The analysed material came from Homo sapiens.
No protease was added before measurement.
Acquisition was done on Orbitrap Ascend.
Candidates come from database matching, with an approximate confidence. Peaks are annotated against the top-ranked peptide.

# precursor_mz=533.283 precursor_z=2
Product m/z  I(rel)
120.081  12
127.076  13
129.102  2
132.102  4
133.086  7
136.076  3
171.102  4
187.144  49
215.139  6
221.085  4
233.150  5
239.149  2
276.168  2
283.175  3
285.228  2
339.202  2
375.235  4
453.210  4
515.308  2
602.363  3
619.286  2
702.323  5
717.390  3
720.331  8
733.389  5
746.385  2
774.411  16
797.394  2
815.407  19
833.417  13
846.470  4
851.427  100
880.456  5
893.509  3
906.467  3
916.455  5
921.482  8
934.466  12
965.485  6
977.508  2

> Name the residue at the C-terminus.
Leucine or isoleucine, i.e. L/I.

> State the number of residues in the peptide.
Peptide length = 9 residues.

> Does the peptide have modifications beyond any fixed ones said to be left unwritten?
The answer is no.

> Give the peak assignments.
y1+ at 132.102, y2+ at 233.150, y7+ at 851.427, b2+ at 215.139, b6+ at 746.385, b7+ at 833.417, b8+ at 934.466, b7-H2O+ at 815.407, b8-H2O+ at 916.455, a2+ at 187.144, a8+ at 906.467, internal PRDYS at 619.286, internal PRDYST at 720.331, imm. Y at 136.076

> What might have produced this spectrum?
TLPRDYSTL
ID confidence: high
Close rivals: none